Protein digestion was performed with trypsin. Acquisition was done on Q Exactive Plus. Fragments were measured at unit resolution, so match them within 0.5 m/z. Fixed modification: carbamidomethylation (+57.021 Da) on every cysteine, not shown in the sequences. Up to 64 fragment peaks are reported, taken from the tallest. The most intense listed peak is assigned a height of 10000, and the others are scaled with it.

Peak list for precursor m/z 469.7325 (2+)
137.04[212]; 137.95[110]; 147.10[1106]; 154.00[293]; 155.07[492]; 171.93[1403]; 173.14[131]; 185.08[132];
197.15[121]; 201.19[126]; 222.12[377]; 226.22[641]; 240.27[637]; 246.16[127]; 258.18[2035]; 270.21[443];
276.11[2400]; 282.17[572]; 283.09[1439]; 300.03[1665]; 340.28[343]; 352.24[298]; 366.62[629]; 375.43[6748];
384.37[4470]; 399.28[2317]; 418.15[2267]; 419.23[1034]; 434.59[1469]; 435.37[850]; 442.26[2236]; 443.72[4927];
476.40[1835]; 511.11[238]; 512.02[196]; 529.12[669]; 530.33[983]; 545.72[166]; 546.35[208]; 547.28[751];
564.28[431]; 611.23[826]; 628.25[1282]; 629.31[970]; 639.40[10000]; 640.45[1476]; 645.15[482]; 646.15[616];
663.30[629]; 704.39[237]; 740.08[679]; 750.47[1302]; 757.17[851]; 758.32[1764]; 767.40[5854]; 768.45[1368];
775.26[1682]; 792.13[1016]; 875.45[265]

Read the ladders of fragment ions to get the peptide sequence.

Precursor m/z 469.7325, charge 2+, neutral mass 937.450 Da.

The y ions, taken from the C-terminus, build up from water plus a proton (19.018):
y1 147.10: +128.08 = K/Q
y2 276.11: +129.01 = E
y3 375.43: +99.32 = V
y4 476.40: +100.97 = T
y5 639.40: +163.00 = Y
y6 767.40: +128.00 = K/Q
MH+ exceeds the last y ion by 171.06, corresponding to a gap that fits G + N (order open)

Reading the b ions from the N-terminus, with a proton (1.007) as the start:
b2 171.93: +170.92 = a gap that fits G + N (order open)
b3 300.03: +128.10 = K/Q
b5 564.28: +264.25 = a gap that fits T + Y (order open)
b6 663.30: +99.02 = V
b7 792.13: +128.83 = E
Step from the final b ion to the whole peptide (MH+ - H2O): 128.32 = K/Q

Reading, N- to C-terminus: <170.92>(K/Q)YTVE(K/Q) (unresolved stretches are given as masses).

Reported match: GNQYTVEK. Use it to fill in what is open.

GN weighs 171.064, for the gap of 170.92.
Total: 937.451 Da calculated, 937.450 Da from the precursor.

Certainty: 99%
Fragment matches: 147.10 [y1]; 154.00 [b2-H2O]; 155.07 [b2-NH3]; 171.93 [b2]; 258.18 [y2-H2O]; 276.11 [y2]; 282.17 [b3-H2O]; 283.09 [b3-NH3]; 300.03 [b3]; 375.43 [y3]; 384.37 [y6²⁺]; 476.40 [y4]; 546.35 [b5-H2O]; 547.28 [b5-NH3]; 564.28 [b5]; 639.40 [y5]; 640.45 [y5 M+1]; 645.15 [b6-H2O]; 646.15 [b6-NH3]; 663.30 [b6]; 767.40 [y6]; 768.45 [y6 M+1]; 775.26 [b7-NH3]; 792.13 [b7]